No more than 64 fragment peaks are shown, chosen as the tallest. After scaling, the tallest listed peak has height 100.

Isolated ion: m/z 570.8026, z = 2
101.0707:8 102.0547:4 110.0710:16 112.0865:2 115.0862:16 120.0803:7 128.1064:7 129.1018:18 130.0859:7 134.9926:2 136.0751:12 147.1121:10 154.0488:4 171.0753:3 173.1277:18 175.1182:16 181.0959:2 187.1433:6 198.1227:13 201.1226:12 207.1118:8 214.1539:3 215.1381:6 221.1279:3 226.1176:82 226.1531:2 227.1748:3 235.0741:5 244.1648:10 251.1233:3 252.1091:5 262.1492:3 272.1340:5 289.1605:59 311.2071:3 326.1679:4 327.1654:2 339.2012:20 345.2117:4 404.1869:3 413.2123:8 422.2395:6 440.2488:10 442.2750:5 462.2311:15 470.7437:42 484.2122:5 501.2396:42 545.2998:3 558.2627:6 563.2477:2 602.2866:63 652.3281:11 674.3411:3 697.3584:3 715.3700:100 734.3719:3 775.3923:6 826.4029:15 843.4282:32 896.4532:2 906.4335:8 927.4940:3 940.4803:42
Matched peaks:
y1 +R 175.12
y2 +N 289.16
y3 +D 404.19
y4 +P 501.24
y5 +T 602.29
y6 +I 715.37
y7 +Q 843.43
y8 +P 940.48
y8++ 470.74
b2 +VT 201.12
y2-NH3 272.13
y4-NH3 484.21
y6-H2O 697.36
y7-NH3 826.40
y7-H2O++ 413.21
y8-NH3++ 462.23
a2 173.13
internal-IT-CO 187.14
internal-PQ-CO 198.12
internal-IT 215.14
internal-PQ 226.12
internal-TPQ 327.17
internal-PQI 339.20
internal-TPQI 440.25
internal-PQITPD 652.33
imm(Q) 101.07
imm(R-NH3) 112.09
Candidate sequences:
1. VTPQITPDNR (prob. 99%)
Mods: none
Formula: C48H81N15O17
Calculated monoisotopic mass: 1139.5935 Da
Bonds covered: 8 of 9
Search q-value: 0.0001
Neutral mass: 1139.591 Da

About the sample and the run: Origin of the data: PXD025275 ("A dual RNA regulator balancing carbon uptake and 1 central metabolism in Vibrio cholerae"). The specimen is from Vibrio cholerae O1 biovar El Tor str. N16961. Sample conditions: material: cell lysate immunoprecipitate; genotype: wild type with SPA-tagged vcdP over-expression plasmid; treatment: anti-FLAG pull-down; medium: LB; time: mid-log phase. The peptides come from proteins digested with trypsin. Precursors were fragmented using HCD; instrument: Q Exactive Plus.